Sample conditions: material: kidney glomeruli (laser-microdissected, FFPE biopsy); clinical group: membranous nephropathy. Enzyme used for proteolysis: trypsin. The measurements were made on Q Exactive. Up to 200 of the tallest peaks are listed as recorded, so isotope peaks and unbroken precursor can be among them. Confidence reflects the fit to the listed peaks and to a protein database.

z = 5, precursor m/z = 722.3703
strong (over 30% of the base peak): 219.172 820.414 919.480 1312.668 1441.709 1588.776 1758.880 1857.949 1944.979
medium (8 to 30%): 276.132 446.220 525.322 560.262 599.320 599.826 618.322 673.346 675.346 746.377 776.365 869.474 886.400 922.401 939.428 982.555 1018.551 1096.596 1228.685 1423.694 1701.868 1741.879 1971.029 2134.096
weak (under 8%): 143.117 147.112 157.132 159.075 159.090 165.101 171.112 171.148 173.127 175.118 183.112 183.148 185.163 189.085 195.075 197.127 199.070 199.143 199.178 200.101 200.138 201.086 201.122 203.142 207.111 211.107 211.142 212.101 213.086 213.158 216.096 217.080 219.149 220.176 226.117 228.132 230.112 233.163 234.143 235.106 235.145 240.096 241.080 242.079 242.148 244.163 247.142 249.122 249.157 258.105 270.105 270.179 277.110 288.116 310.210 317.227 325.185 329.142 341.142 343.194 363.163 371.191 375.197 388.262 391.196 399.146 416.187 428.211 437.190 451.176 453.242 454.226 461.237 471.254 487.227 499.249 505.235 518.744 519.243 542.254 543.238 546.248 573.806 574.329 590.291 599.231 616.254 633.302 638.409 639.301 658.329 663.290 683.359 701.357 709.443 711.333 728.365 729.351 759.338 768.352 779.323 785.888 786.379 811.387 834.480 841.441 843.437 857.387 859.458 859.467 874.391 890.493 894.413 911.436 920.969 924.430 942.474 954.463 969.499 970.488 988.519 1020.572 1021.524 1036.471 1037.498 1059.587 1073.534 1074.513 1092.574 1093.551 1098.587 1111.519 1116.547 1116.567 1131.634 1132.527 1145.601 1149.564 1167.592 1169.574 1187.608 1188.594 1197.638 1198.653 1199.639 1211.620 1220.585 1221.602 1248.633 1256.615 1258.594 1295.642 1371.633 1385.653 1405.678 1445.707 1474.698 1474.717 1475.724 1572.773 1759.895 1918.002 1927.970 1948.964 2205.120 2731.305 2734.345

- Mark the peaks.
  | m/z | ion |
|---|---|
| 175.118 | y1+ +R |
| 317.227 | y2+ +K[Methyl] |
| 388.262 | y3+ +A |
| 525.322 | y4+ +H |
| 638.409 | y5+ +I |
| 709.443 | y6+ +A |
| 869.474 | y7+ +C[Carbamidomethyl] |
| 982.555 | y8+ +L |
| 1096.596 | y9+ +N |
| 1197.638 | y10+ +T |
| 599.320 | y10++ |
| 1312.668 | y11+ +D |
| 1441.709 | y12+ +E |
| 1588.776 | y13+ +F |
| 1701.868 | y14+ +L |
| 1758.880 | y15+ +G |
| 1857.949 | y16+ +V |
| 1971.029 | y17+ +L |
| 2134.096 | y18+ +Y |
| 2205.120 | y19+ +A |
| 1167.592 | y20++ +E |
| 276.132 | b2+ +FQ |
| 363.163 | b3+ +S |
| 505.235 | b5+ +AA |
| 618.322 | b6+ +I |
| 675.346 | b7+ +G |
| 746.377 | b8+ +A |
| 859.467 | b9+ +L |
| 1116.567 | b11+ +QE |
| 1187.608 | b12+ +A |
| 1474.698 | b15+ +SEA |
| 1295.642 | y11-NH3+ |
| 1423.694 | y12-H2O+ |
| 785.888 | y13-H2O++ |
| 786.379 | y13-NH3++ |
| 920.969 | y16-NH3++ |
| 2731.305 | y24-H2O+ |
| 416.187 | b4-H2O+ |
| 487.227 | b5-H2O+ |
| 728.365 | b8-H2O+ |
| 729.351 | b8-NH3+ |
| 841.441 | b9-H2O+ |
| 969.499 | b10-H2O+ |
| 970.488 | b10-NH3+ |
| 1169.574 | b12-H2O+ |
| 1256.615 | b13-H2O+ |
| 1385.653 | b14-H2O+ |
| 143.117 | internal IG-CO |
| 159.075 | internal SA |
| 171.112 | internal IG |
| 185.163 | internal LV-CO |
| 189.085 | internal SE-CO |
| 199.070 | internal SE-H2O |
| 200.138 | internal NL-CO |
| 201.086 | internal EA |
| 207.111 | internal AY-CO |
| 212.101 | internal SAA-H2O |
| 213.158 | internal LV |
| 216.096 | internal QS |
| 217.080 | internal SE |
| 228.132 | internal NL |
| 230.112 | internal SAA |
| 235.106 | internal AY |
| 240.096 | internal QE-H2O |
| 242.148 | internal LQ |
| 258.105 | internal QE |
| 270.105 | internal EAS-H2O |
| 270.179 | internal LVG |
| 288.116 | internal EAS |
| 329.142 | internal QEA |
| 343.194 | internal SAAI |
| 371.191 | internal LQE |
| 451.176 | internal SEAY |
| 599.826 | y10++ 13C |
| 1759.895 | y15+ 13C |

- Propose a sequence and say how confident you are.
  1. FQSAAIGALQEASEAYLVGLFEDTNLC[Carbamidomethyl]AIHAK[Methyl]R - 90%

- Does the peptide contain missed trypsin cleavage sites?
  None.

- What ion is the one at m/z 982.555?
  The peak at m/z 982.555 is assigned to y8+, which represents the last 8 residues (LCAIHAKR), charge 1+.

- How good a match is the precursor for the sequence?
  The calculated m/z equals 722.3701; accordingly, the error equals +0.3 ppm.